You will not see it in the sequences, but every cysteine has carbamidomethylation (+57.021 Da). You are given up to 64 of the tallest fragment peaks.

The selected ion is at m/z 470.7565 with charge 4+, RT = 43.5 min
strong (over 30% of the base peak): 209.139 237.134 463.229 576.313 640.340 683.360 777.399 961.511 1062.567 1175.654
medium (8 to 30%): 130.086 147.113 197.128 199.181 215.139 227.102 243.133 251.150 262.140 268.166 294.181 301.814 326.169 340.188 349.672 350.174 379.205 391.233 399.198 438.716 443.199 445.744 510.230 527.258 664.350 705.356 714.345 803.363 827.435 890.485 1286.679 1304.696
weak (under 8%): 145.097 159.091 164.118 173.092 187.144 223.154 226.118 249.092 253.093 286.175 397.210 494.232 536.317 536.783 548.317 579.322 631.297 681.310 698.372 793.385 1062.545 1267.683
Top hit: HVPELELTALHLQHDK - firm
Formula: C84H134N24O25; Monoisotopic mass: 1878.9952 Da; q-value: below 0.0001; Protein: Presequence protease, mitochondrial (SMACR_03968, A0A8S9A362); Protein positions: 37-52; Protein's organism: Sordaria macrospora
Matched peaks: b(2) at 237.134; y(9) at 1062.567; b(4) at 463.229; y(6) at 777.399; y(10) at 1175.654; y(8) at 961.511; b(5) at 576.313; a(2) at 209.139; internal PELELT at 683.360; y(5) at 640.340; b(6) at 705.356; y(11)-H2O at 1286.679; y(1) at 147.113; internal LT at 215.139; y(7) at 890.485; y(3) at 399.198; y(7)++ at 445.744; internal VP at 197.128; internal EL at 243.133; y(2) at 262.140; internal PEL at 340.188; internal LTA-H2O at 268.166; y(11) at 1304.696; y(4) at 527.258; internal LH at 251.150; internal PE at 227.102; y(1)-NH3 at 130.086; y(4)-NH3 at 510.230; internal VPE at 326.169; internal TA at 173.092; internal HD at 253.093; internal TA-CO at 145.097; internal LT-CO at 187.144; a(5) at 548.317; internal LH-CO at 223.154; internal LQHD at 494.232; y(10)-H2O++ at 579.322; internal LTA at 286.175

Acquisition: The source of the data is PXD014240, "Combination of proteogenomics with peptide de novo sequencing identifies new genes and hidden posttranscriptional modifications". In terms of species, the sample is from Sordaria macrospora. The sample: strain: R19027 (wild type); genotype: wild type; genome: PRJNA391581; material: mycelium; time: 7 days; medium: BMM liquid medium; method: trypsin digestion, pH 8. Proteins were proteolysed with trypsin.